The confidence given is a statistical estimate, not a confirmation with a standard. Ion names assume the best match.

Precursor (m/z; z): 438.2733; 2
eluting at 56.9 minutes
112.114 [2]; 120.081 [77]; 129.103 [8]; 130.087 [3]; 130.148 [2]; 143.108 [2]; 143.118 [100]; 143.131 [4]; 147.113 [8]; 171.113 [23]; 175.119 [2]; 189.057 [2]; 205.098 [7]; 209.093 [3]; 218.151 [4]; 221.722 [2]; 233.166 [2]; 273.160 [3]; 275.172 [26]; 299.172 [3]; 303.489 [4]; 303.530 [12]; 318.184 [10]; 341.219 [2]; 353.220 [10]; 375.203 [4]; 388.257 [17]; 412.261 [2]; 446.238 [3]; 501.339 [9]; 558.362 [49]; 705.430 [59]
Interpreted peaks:
mz,ion
147.11,y1 +K
218.15,y2 +A
275.17,y3 +G
388.26,y4 +I
501.34,y5 +L
558.36,y6 +G
705.43,y7 +F
353.22,y7²⁺
171.11,b2 +GL
318.18,b3 +F
375.20,b4 +G
129.10,y1-H2O
130.09,y1-NH3
143.12,a2
205.10,FG internal
341.22,GLIG internal
120.08,Imm-F
Candidate: GLFGLIGAK
Assignment confidence: confident
Close rivals: none in contention
Modified residues: none
Precursor mass error: +5.0 ppm
Backbone bonds with an ion: 7 of 8
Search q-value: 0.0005

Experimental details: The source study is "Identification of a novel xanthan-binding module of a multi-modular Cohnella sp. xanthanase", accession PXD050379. Sample organism: Cohnella sp. Culture supernatants in LDS buffer, short NuPAGE run, in-gel trypsin digestion; nanoLC C18 110 min gradient on Q Exactive HF-X, positive DDA HCD; MaxQuant LFQ. Experimental condition: strain: 56 VKM B-36720; genome: JAZDQE000000000; material: culture supernatant (secretome); extract: in-gel tryptic digest. Proteolysis was carried out with trypsin. The experiment used HCD for fragmentation.